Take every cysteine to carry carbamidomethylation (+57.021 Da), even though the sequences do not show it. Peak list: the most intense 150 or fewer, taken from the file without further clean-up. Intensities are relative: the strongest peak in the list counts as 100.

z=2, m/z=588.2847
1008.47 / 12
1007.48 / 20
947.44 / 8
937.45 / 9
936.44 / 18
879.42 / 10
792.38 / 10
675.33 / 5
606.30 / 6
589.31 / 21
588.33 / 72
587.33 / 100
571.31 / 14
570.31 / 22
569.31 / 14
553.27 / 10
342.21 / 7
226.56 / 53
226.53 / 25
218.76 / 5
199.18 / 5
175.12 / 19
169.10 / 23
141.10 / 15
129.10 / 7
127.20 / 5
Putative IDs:
1. APAGSWASCIR (firm, 99%)
Formula: C50H78N16O15S; Calculated monoisotopic mass: 1174.5553 Da; Explained intensity: 25%; Backbone bonds with an ion: 6 of 10; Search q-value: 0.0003; Observed mass: 1174.555 Da
What each peak is:
175.12: y1 +R
606.30: y5
792.38: y6 +W
879.42: y7 +S
936.44: y8 +G
1007.48: y9 +A
169.10: b2 +AP
141.10: a2
937.45: y8 isotope

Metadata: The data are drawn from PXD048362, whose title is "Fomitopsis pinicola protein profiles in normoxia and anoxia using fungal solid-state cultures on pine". Sample from Fomitopsis pinicola. For digestion, trypsin was used. The data come from Orbitrap Exploris 480.